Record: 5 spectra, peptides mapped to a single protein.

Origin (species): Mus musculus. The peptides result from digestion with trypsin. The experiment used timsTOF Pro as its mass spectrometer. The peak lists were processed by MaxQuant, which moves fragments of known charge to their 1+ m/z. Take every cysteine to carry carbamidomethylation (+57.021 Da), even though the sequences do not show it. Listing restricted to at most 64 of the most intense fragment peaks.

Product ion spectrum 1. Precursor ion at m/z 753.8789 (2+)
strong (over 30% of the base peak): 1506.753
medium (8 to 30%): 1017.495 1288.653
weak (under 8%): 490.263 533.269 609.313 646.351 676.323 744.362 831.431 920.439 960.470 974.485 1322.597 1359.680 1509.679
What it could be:
* FAAK[Lactyl]GEGQLSAAER, high
Assigned peaks: 1506.753 is prec; 1017.495 is y10; 1288.653 is y12; 1359.680 is y13; 490.263 is b4; 831.431 is y8; 676.323 is b6; 533.269 is y5; 646.351 is y6; 609.313 is y11 2+; 960.470 is y9; 974.485 is b9

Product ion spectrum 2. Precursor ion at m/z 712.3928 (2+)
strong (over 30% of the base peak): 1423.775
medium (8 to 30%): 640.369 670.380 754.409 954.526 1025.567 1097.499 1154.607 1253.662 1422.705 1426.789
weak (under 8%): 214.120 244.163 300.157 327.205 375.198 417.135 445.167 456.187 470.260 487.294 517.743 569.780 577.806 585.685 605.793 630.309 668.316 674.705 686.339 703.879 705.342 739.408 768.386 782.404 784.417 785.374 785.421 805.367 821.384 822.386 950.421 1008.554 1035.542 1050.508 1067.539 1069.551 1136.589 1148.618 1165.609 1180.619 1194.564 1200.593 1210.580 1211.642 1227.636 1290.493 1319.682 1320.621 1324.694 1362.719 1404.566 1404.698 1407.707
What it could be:
* VAVEAK[Lactyl]NPADLPK, high
Assigned peaks: 1423.775 is prec; 754.409 is y7; 640.369 is y6; 1253.662 is y11; 954.526 is y8; 1154.607 is y10; 1025.567 is y9; 670.380 is b6; 1324.694 is y12; 703.879 is prec-NH3 2+; 470.260 is b5; 244.163 is y2; 1180.619 is b11; 300.157 is internal-AVE; 784.417 is b7; 577.806 is y10 2+; 1067.539 is b10; 1136.589 is y10-H2O; 1050.508 is b10-NH3

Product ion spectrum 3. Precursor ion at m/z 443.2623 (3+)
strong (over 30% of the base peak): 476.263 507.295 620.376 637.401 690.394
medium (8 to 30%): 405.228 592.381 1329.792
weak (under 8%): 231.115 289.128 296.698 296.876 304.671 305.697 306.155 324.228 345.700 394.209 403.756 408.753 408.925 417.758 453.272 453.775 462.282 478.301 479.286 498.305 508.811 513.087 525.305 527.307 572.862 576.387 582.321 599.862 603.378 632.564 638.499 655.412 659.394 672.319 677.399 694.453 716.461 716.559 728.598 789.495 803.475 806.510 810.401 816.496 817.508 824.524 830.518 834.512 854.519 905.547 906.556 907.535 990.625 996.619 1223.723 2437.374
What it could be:
* EGKPLLK[hydroxyisobutyryl]AVMR, high
Assigned peaks: 476.263 is y4; 690.394 is y5; 507.295 is b5-H2O; 620.376 is b6-H2O; 405.228 is y3; 417.758 is b7-H2O 2+; 345.700 is y5 2+; 599.862 is y10 2+; 834.512 is b7-H2O; 462.282 is b8 2+; 803.475 is y6; 306.155 is y2; 453.775 is b8-NH3 2+; 453.272 is b8-H2O 2+; 231.115 is internal-VM; 394.209 is b4-H2O; 324.228 is internal-PLL; 525.305 is b5; 289.128 is y2-NH3; 905.547 is b8-H2O

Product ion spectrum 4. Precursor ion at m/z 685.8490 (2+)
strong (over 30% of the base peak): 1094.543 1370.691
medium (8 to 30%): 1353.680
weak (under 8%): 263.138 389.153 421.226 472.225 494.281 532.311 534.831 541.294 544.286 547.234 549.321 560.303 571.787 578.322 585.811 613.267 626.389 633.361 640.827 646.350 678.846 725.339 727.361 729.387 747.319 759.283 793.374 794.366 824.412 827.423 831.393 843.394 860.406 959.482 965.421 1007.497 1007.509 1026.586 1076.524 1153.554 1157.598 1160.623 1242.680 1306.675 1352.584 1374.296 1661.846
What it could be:
* YISK[hydroxyisobutyryl]M[Oxidation]VPTSDK, high
Assigned peaks: 1370.691 is prec; 1094.543 is y9; 578.322 is b4; 793.374 is y7; 646.350 is y6; 1076.524 is y9-H2O; 824.412 is b6; 1007.509 is y8; 560.303 is b4-H2O

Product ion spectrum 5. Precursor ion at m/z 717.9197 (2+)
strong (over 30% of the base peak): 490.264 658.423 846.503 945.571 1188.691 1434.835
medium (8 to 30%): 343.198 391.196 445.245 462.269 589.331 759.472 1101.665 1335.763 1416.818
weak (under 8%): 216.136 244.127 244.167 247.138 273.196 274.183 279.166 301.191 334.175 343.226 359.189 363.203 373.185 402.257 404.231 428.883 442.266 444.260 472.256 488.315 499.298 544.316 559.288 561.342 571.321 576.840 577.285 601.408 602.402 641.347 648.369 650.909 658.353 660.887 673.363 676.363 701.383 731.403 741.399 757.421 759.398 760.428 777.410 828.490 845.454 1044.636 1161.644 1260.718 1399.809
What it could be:
* VFSGVVSTGLK[hydroxyisobutyryl]VR, high
Assigned peaks: 846.503 is y7; 945.571 is y8; 1434.835 is prec; 1188.691 is y11; 490.264 is b5; 658.423 is y5; 759.472 is y6; 589.331 is b6; 1101.665 is y10; 462.269 is a5; 391.196 is b4; 1335.763 is y12; 343.198 is internal-SGVV; 676.363 is b7; 571.321 is b6-H2O; 777.410 is b8; 488.315 is y3; 759.398 is b8-H2O; 1044.636 is y9; 472.256 is b5-H2O; 363.203 is a4; 334.175 is b3; 244.127 is internal-SGV; 828.490 is y7-H2O; 658.353 is b7-H2O; 601.408 is y4; 373.185 is b4-H2O; 274.183 is y2; 648.369 is a7; 1260.718 is b12; 1161.644 is b11; 359.189 is internal-STGL

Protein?
Elongation factor 2 (Eef2, P58252).

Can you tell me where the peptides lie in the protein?
FAAKGEGQLSAAER (236-249), EGKPLLKAVMR (331-341), YISKMVPTSDK (397-407), VFSGVVSTGLKVR (416-428), VAVEAKNPADLPK (507-519).

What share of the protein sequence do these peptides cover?
7% coverage, from 62 of 858 residues.